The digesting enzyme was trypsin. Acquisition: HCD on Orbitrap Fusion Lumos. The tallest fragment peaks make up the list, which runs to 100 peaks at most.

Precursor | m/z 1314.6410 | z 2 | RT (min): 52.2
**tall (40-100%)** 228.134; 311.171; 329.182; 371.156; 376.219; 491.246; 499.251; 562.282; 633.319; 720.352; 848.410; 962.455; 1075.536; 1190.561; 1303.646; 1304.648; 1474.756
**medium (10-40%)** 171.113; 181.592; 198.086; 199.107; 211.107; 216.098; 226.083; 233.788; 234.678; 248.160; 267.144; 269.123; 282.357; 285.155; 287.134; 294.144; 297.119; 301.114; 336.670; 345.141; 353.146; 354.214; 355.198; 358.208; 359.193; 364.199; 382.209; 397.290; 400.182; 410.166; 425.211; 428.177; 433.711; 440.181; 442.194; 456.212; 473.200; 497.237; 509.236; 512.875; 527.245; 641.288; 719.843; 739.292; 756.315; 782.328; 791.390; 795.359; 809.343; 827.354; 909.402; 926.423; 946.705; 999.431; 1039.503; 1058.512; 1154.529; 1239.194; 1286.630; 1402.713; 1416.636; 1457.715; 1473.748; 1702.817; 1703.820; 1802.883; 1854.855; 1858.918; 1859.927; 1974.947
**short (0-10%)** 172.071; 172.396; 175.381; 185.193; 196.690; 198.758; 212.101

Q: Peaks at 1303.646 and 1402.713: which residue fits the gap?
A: Taking the difference yields 99.067, in agreement with valine (V), residue mass 99.068.

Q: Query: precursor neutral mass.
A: The neutral mass is 2627.267 Da, from (m/z − 1.00728) × 2.

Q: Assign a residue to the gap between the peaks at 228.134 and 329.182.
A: Peak-to-peak difference 101.048; matches threonine (T), residue mass 101.048.

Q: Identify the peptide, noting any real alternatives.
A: {"INTAPTGDGVNDAVIDLNGASAADQTK": "almost certain"}

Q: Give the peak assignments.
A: [(248.160, "y2"), (376.219, "y3"), (491.246, "y4"), (562.282, "y5"), (633.319, "y6"), (720.352, "y7"), (791.390, "y8"), (848.410, "y9"), (962.455, "y10"), (1075.536, "y11"), (1190.561, "y12"), (1303.646, "y13"), (1402.713, "y14"), (1473.748, "y15"), (1702.817, "y17"), (1858.918, "y19"), (228.134, "b2"), (329.182, "b3"), (358.208, "y3-H2O"), (359.193, "y3-NH3"), (1058.512, "y11-NH3"), (1286.630, "y13-NH3"), (211.107, "b2-NH3"), (311.171, "b3-H2O"), (382.209, "b4-H2O"), (171.113, "internal-AV"), (172.071, "internal-NG"), (198.086, "internal-NT-H2O"), (199.107, "internal-PT"), (216.098, "internal-NT"), (269.123, "internal-NTA-H2O"), (285.155, "internal-LNG"), (287.134, "internal-NTA"), (301.114, "internal-NDA"), (345.141, "internal-DQT"), (371.156, "internal-PTGD"), (400.182, "internal-VNDA"), (428.177, "internal-PTGDG"), (527.245, "internal-PTGDGV"), (1304.648, "y13 isotope"), (1474.756, "y15 isotope"), (1859.927, "y19 isotope")]

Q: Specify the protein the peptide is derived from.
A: Uncharacterized protein (NVIE_016740, A0A060HS03, Nitrososphaera viennensis), residues 141 to 167.